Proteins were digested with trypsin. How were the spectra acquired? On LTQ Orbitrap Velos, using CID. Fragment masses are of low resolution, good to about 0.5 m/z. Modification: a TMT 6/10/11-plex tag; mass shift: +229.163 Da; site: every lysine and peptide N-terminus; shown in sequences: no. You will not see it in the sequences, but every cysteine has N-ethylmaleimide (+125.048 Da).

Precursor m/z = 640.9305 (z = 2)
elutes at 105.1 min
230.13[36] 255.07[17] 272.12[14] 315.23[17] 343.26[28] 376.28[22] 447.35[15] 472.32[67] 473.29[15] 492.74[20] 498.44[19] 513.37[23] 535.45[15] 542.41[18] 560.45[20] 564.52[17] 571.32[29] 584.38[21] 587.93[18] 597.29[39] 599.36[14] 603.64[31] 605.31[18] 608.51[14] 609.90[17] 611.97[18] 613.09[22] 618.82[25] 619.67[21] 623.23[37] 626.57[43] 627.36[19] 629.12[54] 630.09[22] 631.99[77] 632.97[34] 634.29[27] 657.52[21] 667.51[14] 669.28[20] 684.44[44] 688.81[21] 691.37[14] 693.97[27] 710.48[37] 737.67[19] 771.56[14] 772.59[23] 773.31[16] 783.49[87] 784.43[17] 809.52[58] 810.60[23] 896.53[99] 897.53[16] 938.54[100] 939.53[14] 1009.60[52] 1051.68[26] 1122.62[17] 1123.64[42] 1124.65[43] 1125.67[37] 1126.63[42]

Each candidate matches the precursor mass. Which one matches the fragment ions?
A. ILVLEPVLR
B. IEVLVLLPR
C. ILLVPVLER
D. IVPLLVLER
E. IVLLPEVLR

B
b and y ions matched to peaks: 3 for A, 13 for B, 3 for C, 4 for D and 3 for E.

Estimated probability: 99%
Annotated peaks: 255.07 (y2-NH3); 272.12 (y2); 315.23 (a1); 343.26 (b1); 472.32 (b2); 473.29 (b2 13C); 498.44 (y4); 571.32 (b3); 597.29 (y5); 631.99 (p-H2O++); 684.44 (b4); 710.48 (y6); 783.49 (b5); 784.43 (b5 13C); 809.52 (y7); 810.60 (y7 13C); 896.53 (b6); 897.53 (b6 13C); 938.54 (y8); 939.53 (y8 13C); 1009.60 (b7)